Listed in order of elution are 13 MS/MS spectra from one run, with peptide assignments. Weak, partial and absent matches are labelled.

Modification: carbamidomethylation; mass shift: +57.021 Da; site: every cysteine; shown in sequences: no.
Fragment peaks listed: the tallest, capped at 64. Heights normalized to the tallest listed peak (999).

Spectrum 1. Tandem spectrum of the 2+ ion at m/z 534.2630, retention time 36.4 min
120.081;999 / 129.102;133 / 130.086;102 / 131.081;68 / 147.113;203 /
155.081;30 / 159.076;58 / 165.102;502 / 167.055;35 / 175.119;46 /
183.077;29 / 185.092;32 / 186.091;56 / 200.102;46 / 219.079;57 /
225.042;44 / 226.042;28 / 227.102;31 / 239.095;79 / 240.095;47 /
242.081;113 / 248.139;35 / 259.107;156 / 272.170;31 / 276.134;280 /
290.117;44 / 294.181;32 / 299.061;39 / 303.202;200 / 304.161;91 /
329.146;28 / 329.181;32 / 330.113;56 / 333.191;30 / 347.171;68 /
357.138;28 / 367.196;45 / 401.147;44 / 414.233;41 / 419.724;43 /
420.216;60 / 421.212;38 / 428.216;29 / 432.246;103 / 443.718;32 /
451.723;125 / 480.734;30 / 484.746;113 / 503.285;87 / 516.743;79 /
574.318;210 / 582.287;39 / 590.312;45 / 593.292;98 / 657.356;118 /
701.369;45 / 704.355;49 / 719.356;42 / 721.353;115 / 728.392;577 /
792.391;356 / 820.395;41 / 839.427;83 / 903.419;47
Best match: unknown

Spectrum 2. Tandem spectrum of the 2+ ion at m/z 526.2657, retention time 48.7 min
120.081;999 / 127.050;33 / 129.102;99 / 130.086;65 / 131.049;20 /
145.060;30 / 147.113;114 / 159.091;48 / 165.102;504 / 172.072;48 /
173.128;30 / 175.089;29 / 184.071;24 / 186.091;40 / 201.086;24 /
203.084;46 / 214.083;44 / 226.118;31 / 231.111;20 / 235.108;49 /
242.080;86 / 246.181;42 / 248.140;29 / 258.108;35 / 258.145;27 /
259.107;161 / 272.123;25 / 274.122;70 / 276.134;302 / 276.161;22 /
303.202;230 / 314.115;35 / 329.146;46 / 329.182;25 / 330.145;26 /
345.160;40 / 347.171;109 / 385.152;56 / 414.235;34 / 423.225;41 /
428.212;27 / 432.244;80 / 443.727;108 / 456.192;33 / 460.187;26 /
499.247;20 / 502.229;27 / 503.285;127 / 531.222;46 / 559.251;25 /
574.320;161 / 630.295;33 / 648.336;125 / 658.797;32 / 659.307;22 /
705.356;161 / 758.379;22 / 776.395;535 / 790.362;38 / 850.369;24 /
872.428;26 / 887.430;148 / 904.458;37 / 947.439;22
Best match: unknown

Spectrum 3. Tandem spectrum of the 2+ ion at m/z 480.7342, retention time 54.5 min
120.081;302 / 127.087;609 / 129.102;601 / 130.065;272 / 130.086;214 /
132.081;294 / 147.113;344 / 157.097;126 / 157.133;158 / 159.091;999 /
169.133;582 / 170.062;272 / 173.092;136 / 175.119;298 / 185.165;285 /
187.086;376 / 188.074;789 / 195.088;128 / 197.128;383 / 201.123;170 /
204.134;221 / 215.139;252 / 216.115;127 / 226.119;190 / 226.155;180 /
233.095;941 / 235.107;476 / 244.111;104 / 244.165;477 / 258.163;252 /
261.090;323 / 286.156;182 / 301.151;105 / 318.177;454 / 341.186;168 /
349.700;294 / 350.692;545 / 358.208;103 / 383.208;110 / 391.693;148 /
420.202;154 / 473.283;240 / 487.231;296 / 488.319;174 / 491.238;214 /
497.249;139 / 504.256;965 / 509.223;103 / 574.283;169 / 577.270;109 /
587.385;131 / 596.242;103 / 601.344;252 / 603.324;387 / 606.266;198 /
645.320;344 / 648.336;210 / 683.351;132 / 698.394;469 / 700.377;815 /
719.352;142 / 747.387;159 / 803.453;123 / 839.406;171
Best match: MEPVWNGK
Match probability: 0.99
Mods: none | Elemental formula: C43H65N11O12S | Explained intensity: 40% | Termini: one end was not made by the enzyme
Labelled peaks: 147.113 y1 +K, 204.134 y2 +G, 318.177 y3 +N, 504.256 y4 +W, 603.324 y5 +V, 700.377 y6 +P, 350.692 y6 2+, 261.090 b2 +ME, 129.102 y1-H2O, 130.086 y1-NH3, 301.151 y3-NH3, 487.231 y4-NH3, 683.351 y6-NH3, 233.095 a2, 383.208 PVW internal, 497.249 PVWN internal, 159.091 imm. W

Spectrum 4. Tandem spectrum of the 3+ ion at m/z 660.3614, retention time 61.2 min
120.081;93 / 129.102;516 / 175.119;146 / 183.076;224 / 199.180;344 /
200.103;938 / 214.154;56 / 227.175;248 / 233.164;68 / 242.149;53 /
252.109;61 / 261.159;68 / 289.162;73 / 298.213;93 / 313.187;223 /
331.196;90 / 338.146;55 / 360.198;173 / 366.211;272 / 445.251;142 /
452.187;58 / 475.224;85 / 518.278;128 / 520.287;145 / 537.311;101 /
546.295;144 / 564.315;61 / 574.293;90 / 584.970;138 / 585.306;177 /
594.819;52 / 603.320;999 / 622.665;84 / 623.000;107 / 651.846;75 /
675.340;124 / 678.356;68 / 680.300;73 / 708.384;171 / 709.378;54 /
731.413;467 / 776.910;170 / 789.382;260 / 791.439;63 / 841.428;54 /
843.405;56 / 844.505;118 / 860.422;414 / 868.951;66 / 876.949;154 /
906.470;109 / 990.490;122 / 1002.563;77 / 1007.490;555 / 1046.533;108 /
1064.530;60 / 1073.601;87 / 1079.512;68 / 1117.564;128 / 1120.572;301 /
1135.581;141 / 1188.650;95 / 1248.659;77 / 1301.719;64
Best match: no peptide assigned

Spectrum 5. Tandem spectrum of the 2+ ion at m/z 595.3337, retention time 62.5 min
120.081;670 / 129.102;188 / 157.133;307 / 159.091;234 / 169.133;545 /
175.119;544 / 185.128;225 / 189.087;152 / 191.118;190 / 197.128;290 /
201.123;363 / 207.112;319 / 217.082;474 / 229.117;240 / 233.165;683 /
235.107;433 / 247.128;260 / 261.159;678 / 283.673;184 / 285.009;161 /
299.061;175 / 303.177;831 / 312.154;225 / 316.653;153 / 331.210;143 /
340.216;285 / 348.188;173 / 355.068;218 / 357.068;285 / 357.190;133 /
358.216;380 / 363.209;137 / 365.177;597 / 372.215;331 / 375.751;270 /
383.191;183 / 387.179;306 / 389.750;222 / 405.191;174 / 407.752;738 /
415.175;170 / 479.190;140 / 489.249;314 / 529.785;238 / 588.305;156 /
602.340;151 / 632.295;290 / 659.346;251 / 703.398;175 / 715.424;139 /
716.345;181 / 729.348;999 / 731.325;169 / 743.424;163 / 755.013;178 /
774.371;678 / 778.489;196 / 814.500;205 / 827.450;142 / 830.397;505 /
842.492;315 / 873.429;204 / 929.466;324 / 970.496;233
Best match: RKPTM[+15.9949]LVTDL
Match probability: 0.55
Labelled peaks: 247.128 y2 +DL, 743.424 b6, 372.215 b6 2+, 842.492 b7 +V, 529.785 b9 2+ +TD, 229.117 y2-H2O, 363.209 b6-H2O 2+, 778.489 b7-CH4SO, 715.424 a6, 814.500 a7

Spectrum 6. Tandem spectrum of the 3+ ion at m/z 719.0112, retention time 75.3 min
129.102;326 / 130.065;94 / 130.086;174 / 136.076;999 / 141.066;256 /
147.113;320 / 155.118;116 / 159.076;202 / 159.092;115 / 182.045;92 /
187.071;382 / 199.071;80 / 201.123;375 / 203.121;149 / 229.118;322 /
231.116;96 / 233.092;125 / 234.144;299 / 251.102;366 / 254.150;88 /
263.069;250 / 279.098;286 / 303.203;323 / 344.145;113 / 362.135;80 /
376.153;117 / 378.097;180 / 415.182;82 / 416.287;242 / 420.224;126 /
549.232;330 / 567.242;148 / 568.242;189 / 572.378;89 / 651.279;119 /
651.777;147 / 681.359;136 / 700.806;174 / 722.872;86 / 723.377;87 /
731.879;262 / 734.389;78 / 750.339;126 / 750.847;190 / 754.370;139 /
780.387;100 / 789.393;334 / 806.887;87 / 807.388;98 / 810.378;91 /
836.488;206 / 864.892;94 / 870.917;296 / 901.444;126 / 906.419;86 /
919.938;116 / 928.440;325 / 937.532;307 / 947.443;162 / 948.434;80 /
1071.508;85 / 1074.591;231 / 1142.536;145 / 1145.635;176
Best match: ADIDYN[+0.9840]TSEAHTTYGVIGVK
Match probability: 0.99
Mods: deamidation on N6 | Elemental formula: C94H143N23O35 | Explained intensity: 58%
Labelled peaks: 147.113 y1 +K, 303.203 y3 +GV, 416.287 y4 +I, 572.378 y6 +GV, 836.488 y8 +TY, 937.532 y9 +T, 1074.591 y10 +H, 1145.635 y11 +A, 681.359 y13 2+ +SE, 731.879 y14 2+ +T, 789.393 y15 2+ +N[+0.9840], 870.917 y16 2+ +Y, 928.440 y17 2+ +D, 187.071 b2 +AD, 415.182 b4 +ID, 129.102 y1-H2O, 130.086 y1-NH3, 722.872 y14-H2O 2+, 780.387 y15-H2O 2+, 159.076 a2, 201.123 DI-CO internal, 229.118 DI internal, 251.102 DY-CO internal, 279.098 DY internal, 344.145 DID internal, 136.076 imm. Y, 723.377 y14-H2O 2+ isotope

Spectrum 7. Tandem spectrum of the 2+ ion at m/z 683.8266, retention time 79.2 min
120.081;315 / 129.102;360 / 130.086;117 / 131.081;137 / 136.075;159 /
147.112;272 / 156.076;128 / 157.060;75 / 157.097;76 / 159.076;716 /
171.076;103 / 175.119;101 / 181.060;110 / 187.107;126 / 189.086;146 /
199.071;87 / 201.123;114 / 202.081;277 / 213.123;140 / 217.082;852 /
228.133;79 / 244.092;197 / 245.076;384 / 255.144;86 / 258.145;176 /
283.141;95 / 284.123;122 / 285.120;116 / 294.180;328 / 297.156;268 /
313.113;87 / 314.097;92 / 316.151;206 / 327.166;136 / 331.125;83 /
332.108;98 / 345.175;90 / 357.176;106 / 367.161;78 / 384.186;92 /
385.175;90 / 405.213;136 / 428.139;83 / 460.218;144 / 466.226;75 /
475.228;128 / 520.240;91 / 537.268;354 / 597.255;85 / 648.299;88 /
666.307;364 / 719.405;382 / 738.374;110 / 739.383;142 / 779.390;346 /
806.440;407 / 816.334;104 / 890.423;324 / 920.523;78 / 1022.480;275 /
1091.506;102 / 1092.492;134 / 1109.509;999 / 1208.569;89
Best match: TGVSNT[+27.9949]LENEFK
Match probability: 0.90
Mods: formylation on T6 | Elemental formula: C58H91N15O23 | Explained intensity: 55%
Labelled peaks: 147.112 y1 +K, 294.180 y2 +F, 537.268 y4 +NE, 666.307 y5 +E, 779.390 y6 +L, 1022.480 y8 +NT[+27.9949], 1109.509 y9 +S, 1208.569 y10 +V, 159.076 b2 +TG, 258.145 b3 +V, 345.175 b4 +S, 129.102 y1-H2O, 130.086 y1-NH3, 405.213 y3-H2O, 520.240 y4-NH3, 648.299 y5-H2O, 890.423 y7-H2O, 1091.506 y9-H2O, 1092.492 y9-NH3, 327.166 b4-H2O, 131.081 a2, 157.097 GV internal, 187.107 VS internal, 202.081 SN internal, 244.092 NT[+27.9949] internal, 313.113 SNT[+27.9949]-H2O internal, 331.125 SNT[+27.9949] internal, 357.176 NT[+27.9949]L internal, 120.081 imm. F

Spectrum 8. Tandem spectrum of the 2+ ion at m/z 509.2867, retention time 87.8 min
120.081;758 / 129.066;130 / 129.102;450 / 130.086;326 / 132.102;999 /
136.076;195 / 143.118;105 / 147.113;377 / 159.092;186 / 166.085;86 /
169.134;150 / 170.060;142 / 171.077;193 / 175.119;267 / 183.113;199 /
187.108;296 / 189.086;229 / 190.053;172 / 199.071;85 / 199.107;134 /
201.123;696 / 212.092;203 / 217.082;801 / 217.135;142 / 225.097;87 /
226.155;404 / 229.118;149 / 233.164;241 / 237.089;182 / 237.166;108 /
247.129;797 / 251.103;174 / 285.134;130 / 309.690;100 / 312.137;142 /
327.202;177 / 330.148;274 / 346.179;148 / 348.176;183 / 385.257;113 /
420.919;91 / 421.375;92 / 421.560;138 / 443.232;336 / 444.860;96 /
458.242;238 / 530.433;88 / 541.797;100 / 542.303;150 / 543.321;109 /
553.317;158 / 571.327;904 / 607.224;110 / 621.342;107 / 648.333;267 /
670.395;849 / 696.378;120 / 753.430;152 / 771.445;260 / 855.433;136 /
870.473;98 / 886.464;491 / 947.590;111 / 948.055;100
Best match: KPTMLVTDL
Match probability: 0.99
Mods: none | Elemental formula: C45H80N10O14S | Explained intensity: 42% | Termini: one end was not made by the enzyme
Labelled peaks: 132.102 y1 +L, 247.129 y2 +D, 348.176 y3 +T, 226.155 b2 +KP, 327.202 b3 +T, 458.242 b4 +M, 571.327 b5 +L, 670.395 b6 +V, 771.445 b7 +T, 886.464 b8 +D, 229.118 y2-H2O, 553.317 b5-H2O, 753.430 b7-H2O, 312.137 PTM-H2O internal, 330.148 PTM internal, 346.179 TML internal, 443.232 PTML internal, 542.303 PTMLV internal

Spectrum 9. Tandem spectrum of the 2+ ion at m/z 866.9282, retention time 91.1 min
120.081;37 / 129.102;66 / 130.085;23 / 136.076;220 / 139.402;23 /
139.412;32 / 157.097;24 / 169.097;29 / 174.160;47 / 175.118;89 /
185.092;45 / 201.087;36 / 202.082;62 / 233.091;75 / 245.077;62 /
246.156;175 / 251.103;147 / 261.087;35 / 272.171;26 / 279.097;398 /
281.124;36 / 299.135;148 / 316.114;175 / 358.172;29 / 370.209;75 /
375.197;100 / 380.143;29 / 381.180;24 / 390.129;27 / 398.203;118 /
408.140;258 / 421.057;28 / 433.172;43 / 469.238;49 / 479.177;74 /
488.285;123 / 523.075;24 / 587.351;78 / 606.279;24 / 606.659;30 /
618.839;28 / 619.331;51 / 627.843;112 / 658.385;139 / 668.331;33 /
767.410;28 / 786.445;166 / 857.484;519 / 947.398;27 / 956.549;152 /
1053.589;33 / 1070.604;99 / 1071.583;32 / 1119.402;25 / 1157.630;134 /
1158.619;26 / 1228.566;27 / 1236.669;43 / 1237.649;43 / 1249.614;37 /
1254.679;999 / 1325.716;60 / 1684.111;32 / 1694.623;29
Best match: unassigned

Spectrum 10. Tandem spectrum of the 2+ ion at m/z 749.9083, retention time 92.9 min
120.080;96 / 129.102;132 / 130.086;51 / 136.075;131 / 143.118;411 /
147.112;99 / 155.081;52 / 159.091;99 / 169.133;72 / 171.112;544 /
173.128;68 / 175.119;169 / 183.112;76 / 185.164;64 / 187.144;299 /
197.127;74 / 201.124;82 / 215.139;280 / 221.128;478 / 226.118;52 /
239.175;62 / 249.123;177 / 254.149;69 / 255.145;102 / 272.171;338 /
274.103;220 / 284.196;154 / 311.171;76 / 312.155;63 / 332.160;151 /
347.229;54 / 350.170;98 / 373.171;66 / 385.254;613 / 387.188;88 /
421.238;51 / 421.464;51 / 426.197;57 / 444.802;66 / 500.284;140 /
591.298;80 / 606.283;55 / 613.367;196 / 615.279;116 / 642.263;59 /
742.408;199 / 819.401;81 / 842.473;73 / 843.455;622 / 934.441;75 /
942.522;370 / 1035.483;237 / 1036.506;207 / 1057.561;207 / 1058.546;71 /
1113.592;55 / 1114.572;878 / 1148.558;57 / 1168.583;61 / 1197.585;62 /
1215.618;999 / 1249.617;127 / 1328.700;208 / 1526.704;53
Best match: AVITGDVTQ[+0.9840]IDLPR
Match probability: 0.99
Mods: deamidation on Q9 | Elemental formula: C65H111N17O23 | Explained intensity: 57%
Labelled peaks: 175.119 y1 +R, 272.171 y2 +P, 385.254 y3 +L, 500.284 y4 +D, 613.367 y5 +I, 742.408 y6 +Q[+0.9840], 843.455 y7 +T, 942.522 y8 +V, 1215.618 y11 +TGD, 1328.700 y12 +I, 171.112 b2 +AV, 284.196 b3 +I, 255.145 y2-NH3, 143.118 a2, 173.128 VT-CO internal, 183.112 VT-H2O internal, 187.144 IT-CO internal, 197.127 IT-H2O internal, 201.124 VT internal, 215.139 IT internal, 274.103 TGD internal, 373.171 TGDV internal, 387.188 ITGD internal

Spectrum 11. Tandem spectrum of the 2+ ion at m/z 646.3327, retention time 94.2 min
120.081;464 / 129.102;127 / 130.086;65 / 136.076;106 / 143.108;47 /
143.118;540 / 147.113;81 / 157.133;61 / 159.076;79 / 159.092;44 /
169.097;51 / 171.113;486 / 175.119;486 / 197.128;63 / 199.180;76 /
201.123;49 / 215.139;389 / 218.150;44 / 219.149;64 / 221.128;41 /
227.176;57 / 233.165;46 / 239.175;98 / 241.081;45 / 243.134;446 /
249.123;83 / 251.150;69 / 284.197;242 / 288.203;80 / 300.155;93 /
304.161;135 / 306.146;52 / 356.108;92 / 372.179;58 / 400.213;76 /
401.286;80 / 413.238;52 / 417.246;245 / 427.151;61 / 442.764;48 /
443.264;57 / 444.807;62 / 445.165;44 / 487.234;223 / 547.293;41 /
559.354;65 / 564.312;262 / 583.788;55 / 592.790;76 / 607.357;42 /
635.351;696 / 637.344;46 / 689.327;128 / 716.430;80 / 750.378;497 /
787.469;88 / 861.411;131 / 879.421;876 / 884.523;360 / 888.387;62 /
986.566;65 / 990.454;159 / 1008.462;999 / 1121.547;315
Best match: no confident match

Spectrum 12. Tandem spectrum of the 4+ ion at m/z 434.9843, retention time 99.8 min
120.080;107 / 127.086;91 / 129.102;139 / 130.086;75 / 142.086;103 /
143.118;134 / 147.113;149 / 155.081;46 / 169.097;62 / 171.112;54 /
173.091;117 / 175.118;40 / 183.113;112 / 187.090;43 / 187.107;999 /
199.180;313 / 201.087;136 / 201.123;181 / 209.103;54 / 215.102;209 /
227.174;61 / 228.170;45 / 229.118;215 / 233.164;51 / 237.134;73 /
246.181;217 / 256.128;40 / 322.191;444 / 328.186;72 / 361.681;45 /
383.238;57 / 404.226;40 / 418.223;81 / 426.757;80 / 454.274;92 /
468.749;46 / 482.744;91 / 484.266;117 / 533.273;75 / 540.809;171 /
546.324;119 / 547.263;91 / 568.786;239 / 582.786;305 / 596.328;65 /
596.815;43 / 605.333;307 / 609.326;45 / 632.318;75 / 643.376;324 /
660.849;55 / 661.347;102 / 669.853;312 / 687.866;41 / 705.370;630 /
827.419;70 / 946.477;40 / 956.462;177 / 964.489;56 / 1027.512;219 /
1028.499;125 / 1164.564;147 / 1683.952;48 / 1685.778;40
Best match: IDVAEELDRLD[+14.0157]AHVK
Match probability: 0.65
Not ruled out: IDVAEELDR[+14.0157]LDAHVK - 0.20; IDVAEELD[+14.0157]RLDAHVK - 0.05
Positional isomers that this scan does not fully resolve.
Labelled peaks (first sequence): 147.113 y1 +K, 246.181 y2 +V, 383.238 y3 +H, 454.274 y4 +A, 426.757 y7 2+ +RLD[+14.0157], 484.266 y8 2+ +D, 540.809 y9 2+ +L, 605.333 y10 2+ +E, 669.853 y11 2+ +E, 705.370 y12 2+ +A, 229.118 b2 +ID, 328.186 b3 +V, 129.102 y1-H2O, 130.086 y1-NH3, 228.170 y2-H2O, 596.328 y10-H2O 2+, 596.815 y10-NH3 2+, 660.849 y11-H2O 2+, 201.123 a2

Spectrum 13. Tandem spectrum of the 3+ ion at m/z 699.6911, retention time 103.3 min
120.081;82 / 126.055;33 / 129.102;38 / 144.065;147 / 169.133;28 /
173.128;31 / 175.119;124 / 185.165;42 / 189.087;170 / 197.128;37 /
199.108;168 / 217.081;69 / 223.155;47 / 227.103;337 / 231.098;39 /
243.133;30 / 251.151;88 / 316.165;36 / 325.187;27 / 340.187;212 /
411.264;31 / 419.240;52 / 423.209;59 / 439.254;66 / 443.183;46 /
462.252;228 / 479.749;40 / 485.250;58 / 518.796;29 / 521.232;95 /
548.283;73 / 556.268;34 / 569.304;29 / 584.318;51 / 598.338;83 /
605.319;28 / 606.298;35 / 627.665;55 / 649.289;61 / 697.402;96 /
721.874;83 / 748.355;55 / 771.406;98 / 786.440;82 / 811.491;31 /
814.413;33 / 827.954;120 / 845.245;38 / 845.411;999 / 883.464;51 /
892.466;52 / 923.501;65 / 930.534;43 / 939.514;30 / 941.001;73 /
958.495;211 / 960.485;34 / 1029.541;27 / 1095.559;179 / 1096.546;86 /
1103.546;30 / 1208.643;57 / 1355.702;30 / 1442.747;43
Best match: no peptide assigned

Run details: Protease used: trypsin. Instrument = Q Exactive; fragmentation = HCD.